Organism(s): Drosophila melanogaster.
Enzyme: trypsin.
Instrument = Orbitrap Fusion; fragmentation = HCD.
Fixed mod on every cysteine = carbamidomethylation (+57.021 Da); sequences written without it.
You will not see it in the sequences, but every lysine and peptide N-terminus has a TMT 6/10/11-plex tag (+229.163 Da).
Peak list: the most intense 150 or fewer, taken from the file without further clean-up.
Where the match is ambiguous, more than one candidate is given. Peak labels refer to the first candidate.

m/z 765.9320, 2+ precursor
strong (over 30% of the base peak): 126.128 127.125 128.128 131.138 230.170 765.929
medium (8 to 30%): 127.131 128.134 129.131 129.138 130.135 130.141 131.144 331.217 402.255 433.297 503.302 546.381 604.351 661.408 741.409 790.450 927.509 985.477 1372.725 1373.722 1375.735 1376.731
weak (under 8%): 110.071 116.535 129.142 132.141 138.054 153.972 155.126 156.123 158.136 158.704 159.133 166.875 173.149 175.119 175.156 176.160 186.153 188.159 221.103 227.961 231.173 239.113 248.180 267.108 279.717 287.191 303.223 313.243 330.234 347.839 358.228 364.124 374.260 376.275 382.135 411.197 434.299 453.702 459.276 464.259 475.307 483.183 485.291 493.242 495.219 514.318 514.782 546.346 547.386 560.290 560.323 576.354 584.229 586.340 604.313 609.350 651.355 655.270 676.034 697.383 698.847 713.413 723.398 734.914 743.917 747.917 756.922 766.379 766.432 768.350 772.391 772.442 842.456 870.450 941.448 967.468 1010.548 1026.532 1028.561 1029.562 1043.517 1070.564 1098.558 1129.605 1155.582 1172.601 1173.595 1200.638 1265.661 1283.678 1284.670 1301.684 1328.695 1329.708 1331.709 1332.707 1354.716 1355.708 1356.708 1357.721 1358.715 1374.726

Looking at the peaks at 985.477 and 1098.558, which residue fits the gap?
A residue mass of 113.084, that of leucine or isoleucine (L/I), matches the observed gap of 113.081.

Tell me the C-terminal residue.
The residue is lysine (K).

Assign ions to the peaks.
y1 at 376.275, y2 at 433.297, y3 at 546.381, y4 at 661.408, y5 at 790.450, y6 at 927.509, y6^2+ at 464.259, y7 at 1028.561, y7^2+ at 514.782, y8 at 1129.605, y9 at 1200.638, b1 at 331.217, b2 at 402.255, b3 at 503.302, b4 at 604.351, b5 at 741.409, b6 at 870.450, b7 at 985.477, b7^2+ at 493.242, b8 at 1098.558, b9 at 1155.582, y5-H2O at 772.442, y7-H2O at 1010.548, b3-H2O at 485.291, b4-H2O at 586.340, b5-H2O at 723.398, b7-H2O at 967.468, a1 at 303.223, a2 at 374.260, a3 at 475.307, a4 at 576.354, a5 at 713.413, a6 at 842.456, a8 at 1070.564, prec-H2O^2+ at 756.922, prec^2+ at 765.929, internal TH-H2O at 221.103, internal TH at 239.113, internal HE at 267.108, internal HED-H2O at 364.124, internal HED at 382.135, internal ATTH at 411.197, internal THED at 483.183, internal HEDL at 495.219, Imm-H at 110.071, intact tag at 230.170, reporter ion at 126.128, reporter ion at 127.125, reporter ion at 127.131, reporter ion at 128.128, reporter ion at 128.134, reporter ion at 129.131, reporter ion at 129.138, reporter ion at 129.142, reporter ion at 130.135, reporter ion at 130.141, reporter ion at 131.138, reporter ion at 131.144, reporter ion iso1 at 132.141, intact tag iso1 at 231.173, y2 iso1 at 434.299, y3 iso1 at 547.386, prec^2+ iso1 at 766.432, y7 iso1 at 1029.562

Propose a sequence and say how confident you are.
TATTHEDLGK, probability 99%